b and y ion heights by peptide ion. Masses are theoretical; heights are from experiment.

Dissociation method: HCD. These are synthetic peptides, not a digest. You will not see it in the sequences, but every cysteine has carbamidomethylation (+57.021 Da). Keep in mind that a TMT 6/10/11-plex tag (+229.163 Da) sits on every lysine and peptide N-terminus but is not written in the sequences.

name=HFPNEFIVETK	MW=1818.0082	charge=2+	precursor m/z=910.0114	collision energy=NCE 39
m/z (Th),Intensity,Annotation
367.229,1.00,b1
376.276,0.18,y1
427.722,0.04,b5 2+
477.323,0.33,y2
501.256,0.01,b6 2+
514.298,0.51,b2
606.366,0.25,y3
705.434,0.24,y4
725.393,0.04,b4
818.518,0.13,y5
854.436,0.07,b5
965.587,0.09,y6
1001.504,0.08,b6
1094.630,0.04,y7
1114.588,0.05,b7
1208.672,0.04,y8
1213.657,0.03,b8
1305.725,0.30,y9
1342.699,0.03,b9
1452.794,0.08,y10

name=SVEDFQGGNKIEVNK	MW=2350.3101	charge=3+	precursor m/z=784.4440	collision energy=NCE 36
m/z (Th),Intensity,Annotation
317.202,0.17,b1
376.276,0.61,y1
416.271,0.15,b2
490.319,0.28,y2
545.313,0.26,b3
589.387,0.34,y3
594.889,0.16,y6 2+
651.911,0.12,y7 2+
660.340,1.00,b4
708.932,0.47,y9 2+
718.430,0.40,y4
760.909,0.49,b10 2+
772.962,0.16,y10 2+
807.409,0.17,b5
831.514,0.29,y5
846.496,0.88,y11 2+
881.972,0.45,b12 2+
904.009,0.13,y12 2+
931.507,0.10,b13 2+
935.467,0.13,b6
968.531,0.28,y13 2+
1018.065,0.24,y14 2+

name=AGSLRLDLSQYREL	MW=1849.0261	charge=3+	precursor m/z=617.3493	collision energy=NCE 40
m/z (Th),Intensity,Annotation
132.102,0.06,y1
301.207,0.13,b1
357.727,0.22,b5 2+
358.229,0.11,b2
445.261,0.43,b3
471.782,1.00,b7 2+
528.324,0.16,b8 2+
558.345,0.24,b4
571.840,0.26,b9 2+
580.309,0.56,y4
635.869,0.38,b10 2+
703.394,0.15,y11 2+
708.367,0.12,y5
717.401,0.16,b11 2+
775.420,0.08,y13 2+
795.400,0.43,y6
908.484,0.49,y7
1023.511,0.19,y8
1136.595,0.08,y9

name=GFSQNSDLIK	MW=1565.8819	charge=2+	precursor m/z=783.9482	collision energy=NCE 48
m/z (Th),Intensity,Annotation
287.192,1.00,b1
376.276,0.71,y1
434.260,0.58,b2
489.360,0.21,y2
521.292,0.37,b3
602.444,0.21,y3
649.351,0.25,b4
763.394,0.16,b5
850.426,0.05,b6
918.546,0.04,y6
965.453,0.47,b7

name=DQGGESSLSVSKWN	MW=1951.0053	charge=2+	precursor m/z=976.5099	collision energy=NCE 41
m/z (Th),Intensity,Annotation
345.197,1.00,b1
473.256,0.36,b2
530.277,0.12,b3
587.299,0.17,b4
676.398,0.11,y3
716.341,0.41,b5
763.430,0.32,y4
803.373,0.18,b6
817.443,0.12,b12 2+
890.405,0.31,b7
949.530,0.15,y6
1003.489,0.17,b8
1090.521,0.18,b9
1276.622,0.10,b11